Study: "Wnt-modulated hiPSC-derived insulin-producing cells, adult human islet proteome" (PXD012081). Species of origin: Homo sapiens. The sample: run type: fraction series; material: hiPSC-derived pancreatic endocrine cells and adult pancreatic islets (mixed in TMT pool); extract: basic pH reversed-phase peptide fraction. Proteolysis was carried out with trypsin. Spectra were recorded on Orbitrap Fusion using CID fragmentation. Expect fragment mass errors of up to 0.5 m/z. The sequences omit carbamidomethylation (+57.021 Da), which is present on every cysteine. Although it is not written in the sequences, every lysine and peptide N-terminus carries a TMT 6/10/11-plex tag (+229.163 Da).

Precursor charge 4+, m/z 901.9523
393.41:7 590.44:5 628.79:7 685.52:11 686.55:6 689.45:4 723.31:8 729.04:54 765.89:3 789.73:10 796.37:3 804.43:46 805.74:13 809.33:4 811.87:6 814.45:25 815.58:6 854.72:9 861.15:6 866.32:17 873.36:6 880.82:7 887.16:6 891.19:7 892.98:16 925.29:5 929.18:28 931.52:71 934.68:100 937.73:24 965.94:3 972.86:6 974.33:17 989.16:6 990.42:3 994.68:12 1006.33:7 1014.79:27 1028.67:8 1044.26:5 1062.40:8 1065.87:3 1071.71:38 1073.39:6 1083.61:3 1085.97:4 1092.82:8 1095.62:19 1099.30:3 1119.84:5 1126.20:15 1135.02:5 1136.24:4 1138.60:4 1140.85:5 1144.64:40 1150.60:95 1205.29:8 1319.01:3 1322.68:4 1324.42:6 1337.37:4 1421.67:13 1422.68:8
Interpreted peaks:
393.41 → y3
685.52 → y5
814.45 → y6
765.89 → y10(2+)
866.32 → y12(2+)
965.94 → y14(2+)
1014.79 → y15(2+)
1092.82 → y16(2+)
729.04 → y16(3+)
1337.37 → y21(2+)
934.68 → y23(3+)
590.44 → b4
689.45 → b5
804.43 → b6
1421.67 → b13
789.73 → b14(2+)
937.73 → b17(2+)
994.68 → b18(2+)
854.72 → b21(3+)
892.98 → b22(3+)
931.52 → b23(3+)
974.33 → b24(3+)
1071.71 → b26(3+)
1095.62 → b27(3+)
1144.64 → b28(3+)
796.37 → y6-18
929.18 → b17-18(2+) or y7
686.55 → y5 M+1
815.58 → y6 M+1
1422.68 → b13 M+1
Candidate sequences:
  GTTTVDGAGFGIDRPAELSKEDDEYEAFR, probability 99%
Modifications: only the fixed ones
Elemental formula: C151[13C]8H244N38[15N]2O55
Theoretical neutral mass: 3603.7735 Da
Precursor mass error: +1.8 ppm
Share of listed intensity explained: 69%
Backbone bonds with an ion: 17 of 28
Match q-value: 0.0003
Protein match: SURP and G-patch domain-containing protein 1 (SUGP1, Q8IWZ8)
Residues: 595-623
Measured neutral mass: 3603.780 Da
Residues whose order the peaks leave open: G1-T4, G7-A8, G9-D13, A16-E17, K20-E21, Y25-E26